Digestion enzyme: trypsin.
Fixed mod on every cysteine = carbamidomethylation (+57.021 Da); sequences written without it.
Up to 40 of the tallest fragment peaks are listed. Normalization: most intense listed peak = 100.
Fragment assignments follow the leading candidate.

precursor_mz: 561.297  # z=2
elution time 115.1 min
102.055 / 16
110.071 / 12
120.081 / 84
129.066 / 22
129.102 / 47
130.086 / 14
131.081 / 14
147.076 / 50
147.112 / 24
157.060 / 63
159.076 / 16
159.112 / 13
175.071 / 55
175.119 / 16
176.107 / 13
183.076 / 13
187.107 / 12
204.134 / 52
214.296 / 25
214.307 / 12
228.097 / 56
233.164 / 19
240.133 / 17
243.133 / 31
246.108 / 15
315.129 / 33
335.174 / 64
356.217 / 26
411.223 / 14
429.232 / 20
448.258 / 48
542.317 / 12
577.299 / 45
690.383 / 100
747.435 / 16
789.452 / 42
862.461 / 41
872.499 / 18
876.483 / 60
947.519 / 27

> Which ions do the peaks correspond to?
147.112: y1; 204.134: y2; 335.174: y3; 448.258: y4; 577.299: y5; 690.383: y6; 789.452: y7; 876.483: y8; 947.519: y9; 175.071: b2; 246.108: b3; 129.102: y1-H2O; 130.086: y1-NH3; 187.107: y2-NH3; 157.060: b2-H2O; 228.097: b3-H2O; 315.129: b4-H2O; 147.076: a2; 131.081: internal SA-CO; 159.076: internal SA; 243.133: internal LE; 356.217: internal LEL; 429.232: internal SVLE; 102.055: E immonium

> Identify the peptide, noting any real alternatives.
SSASVLELMGK, 0.99

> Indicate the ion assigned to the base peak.
The annotation at m/z 690.383 is y6, which stands for the last 6 residues (LELMGK), charge 1+.

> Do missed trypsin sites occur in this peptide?
The peptide contains none.

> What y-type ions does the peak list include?
y1, y2, y3, y4, y5, y6, y7, y8 and y9.